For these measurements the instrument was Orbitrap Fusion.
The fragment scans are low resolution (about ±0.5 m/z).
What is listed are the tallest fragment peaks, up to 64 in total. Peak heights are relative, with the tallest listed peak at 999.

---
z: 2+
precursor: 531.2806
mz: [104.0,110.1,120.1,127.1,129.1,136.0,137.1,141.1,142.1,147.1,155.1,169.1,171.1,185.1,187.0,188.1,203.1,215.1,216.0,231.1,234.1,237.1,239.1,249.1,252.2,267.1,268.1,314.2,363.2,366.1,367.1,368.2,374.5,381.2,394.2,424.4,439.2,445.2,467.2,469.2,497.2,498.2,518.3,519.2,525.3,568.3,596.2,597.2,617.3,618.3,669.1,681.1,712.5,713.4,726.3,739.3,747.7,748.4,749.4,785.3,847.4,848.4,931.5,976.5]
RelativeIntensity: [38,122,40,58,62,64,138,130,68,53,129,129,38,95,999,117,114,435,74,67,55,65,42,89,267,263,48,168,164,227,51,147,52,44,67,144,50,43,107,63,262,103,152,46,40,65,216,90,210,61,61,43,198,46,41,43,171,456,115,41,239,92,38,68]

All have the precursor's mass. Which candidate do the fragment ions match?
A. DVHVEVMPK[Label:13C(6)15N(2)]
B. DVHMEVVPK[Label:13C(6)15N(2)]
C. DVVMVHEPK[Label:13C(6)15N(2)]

DVVMVHEPK[Label:13C(6)15N(2)], listed as C.

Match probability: 0.99
What each peak is:
* 104.0 = imm M
* 110.1 = imm H
* 137.1 = y(1)-H2O
* 155.1 = y(1)
* 187.0 = a(2)
* 215.1 = b(2)
* 234.1 = y(2)-H2O
* 252.2 = y(2)
* 314.2 = b(3)
* 363.2 = y(3)-H2O
* 381.2 = y(3)
* 424.4 = y(7)++
* 445.2 = b(4)
* 518.3 = y(4)
* 519.2 = y(4) iso1
* 617.3 = y(5)
* 618.3 = y(5) iso1
* 748.4 = y(6)
* 749.4 = y(6) iso1
* 847.4 = y(7)
* 848.4 = y(7) iso1